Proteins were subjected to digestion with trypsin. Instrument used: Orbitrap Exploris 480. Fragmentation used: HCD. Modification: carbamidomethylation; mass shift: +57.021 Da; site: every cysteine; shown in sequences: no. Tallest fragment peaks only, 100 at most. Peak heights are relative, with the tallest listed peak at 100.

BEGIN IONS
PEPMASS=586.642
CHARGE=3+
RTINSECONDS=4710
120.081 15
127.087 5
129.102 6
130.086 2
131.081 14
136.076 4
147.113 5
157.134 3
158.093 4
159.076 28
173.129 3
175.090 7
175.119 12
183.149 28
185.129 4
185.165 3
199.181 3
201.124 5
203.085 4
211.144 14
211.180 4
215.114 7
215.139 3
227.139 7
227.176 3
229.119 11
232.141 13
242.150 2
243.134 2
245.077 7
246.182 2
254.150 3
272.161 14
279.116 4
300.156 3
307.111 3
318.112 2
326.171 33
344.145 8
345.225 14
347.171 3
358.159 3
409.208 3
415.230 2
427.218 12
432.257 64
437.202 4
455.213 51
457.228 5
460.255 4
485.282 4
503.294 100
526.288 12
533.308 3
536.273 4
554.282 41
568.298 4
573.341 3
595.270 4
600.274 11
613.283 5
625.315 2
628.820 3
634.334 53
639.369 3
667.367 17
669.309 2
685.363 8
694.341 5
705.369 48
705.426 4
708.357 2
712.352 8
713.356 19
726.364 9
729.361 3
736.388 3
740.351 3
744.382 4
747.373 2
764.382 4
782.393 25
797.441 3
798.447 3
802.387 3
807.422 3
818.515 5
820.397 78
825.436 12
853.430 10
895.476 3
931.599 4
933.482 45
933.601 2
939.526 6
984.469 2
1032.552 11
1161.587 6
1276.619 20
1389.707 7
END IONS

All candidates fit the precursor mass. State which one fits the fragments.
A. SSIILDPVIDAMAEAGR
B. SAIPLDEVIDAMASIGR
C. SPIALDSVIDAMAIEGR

Option B: SAIPLDEVIDAMASIGR. b and y ion matches: 2 for A, 17 for B and 6 for C.

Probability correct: 99%
What each peak is:
131.081,a2
157.134,int AI-CO
158.093,y1-NH3
159.076,b2
173.129,int SI-CO
175.090,int AM-CO
175.119,y1
183.149,int IP-CO
185.129,int AI
201.124,int SI
203.085,int AM
211.144,int IP
215.114,y2-NH3
229.119,int LD
232.141,y2
245.077,int DE
254.150,b3-H2O
272.161,b3
300.156,int IDA
318.112,int DAM
326.171,int PLD
344.145,int DEV
345.225,y3
358.159,int LDE
415.230,y4-NH3
432.257,y4
455.213,int PLDE
457.228,int LDEV
485.282,y5-H2O
503.294,y5
554.282,int PLDEV
634.334,y6
667.367,int PLDEVI
705.369,y7
708.357,b7-H2O
726.364,b7
797.441,a8
802.387,y8-H2O
807.422,b8-H2O
820.397,y8
825.436,b8
933.482,y9
1032.552,y10
1161.587,y11
1276.619,y12
1389.707,y13
Looks chimeric with: EREANILLIFQALVK (3+, m/z 586.35): y1 147.113, y2 246.182, b5 600.274, y6 705.426, b6 713.356, y7 818.515, y8 931.599, b8 939.526